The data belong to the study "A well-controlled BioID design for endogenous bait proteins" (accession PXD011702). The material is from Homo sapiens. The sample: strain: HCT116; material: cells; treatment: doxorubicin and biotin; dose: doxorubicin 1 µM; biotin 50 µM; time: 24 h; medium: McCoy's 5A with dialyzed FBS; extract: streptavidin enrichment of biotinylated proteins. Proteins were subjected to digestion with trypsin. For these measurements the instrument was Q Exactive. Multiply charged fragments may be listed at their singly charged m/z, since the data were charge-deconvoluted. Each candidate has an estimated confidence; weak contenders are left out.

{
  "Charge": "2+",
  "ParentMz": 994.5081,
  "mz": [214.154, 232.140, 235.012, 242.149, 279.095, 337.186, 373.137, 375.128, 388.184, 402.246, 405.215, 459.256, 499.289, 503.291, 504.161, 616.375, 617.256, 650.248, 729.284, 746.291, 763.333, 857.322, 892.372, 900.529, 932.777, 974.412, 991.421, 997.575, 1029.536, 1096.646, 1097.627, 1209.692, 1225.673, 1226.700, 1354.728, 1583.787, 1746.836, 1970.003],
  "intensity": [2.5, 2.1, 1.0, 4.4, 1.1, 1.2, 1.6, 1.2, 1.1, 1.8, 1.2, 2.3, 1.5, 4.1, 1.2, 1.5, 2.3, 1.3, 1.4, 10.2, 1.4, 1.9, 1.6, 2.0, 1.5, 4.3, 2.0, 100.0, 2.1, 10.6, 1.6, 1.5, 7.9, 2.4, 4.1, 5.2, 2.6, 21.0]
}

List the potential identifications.
QLYDNEEVPGGGIITGIGR (0.99)

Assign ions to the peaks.
a2 (214.154) | y2 (232.140) | b2 (242.149) | int(YD) (279.095) | int(NEE) (373.137) | b3-NH3 (388.184) | y4 (402.246) | b3 (405.215) | y11++ (499.289) | y5 (503.291) | y6 (616.375) | b5-NH3 (617.256) | b6-NH3 (746.291) | b6 (763.333) | b7 (892.372) | y10 (900.529) | b8-NH3 (974.412) | b8 (991.421) | y11 (997.575) | y12 (1096.646) | y13 (1225.673) | y14 (1354.728) | y16 (1583.787) | y17 (1746.836)

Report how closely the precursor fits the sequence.
The expected m/z is 994.5078, making the error +0.3 ppm.

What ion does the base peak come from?
Ion y11 is the peak at m/z 997.575: the last 11 residues (PGGGIITGIGR), charge 1+.

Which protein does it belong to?
Methylcrotonoyl-CoA carboxylase beta chain, mitochondrial (MCCC2, Q9HCC0), residues 107 to 125.

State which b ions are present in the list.
b2, b3, b6, b7 and b8.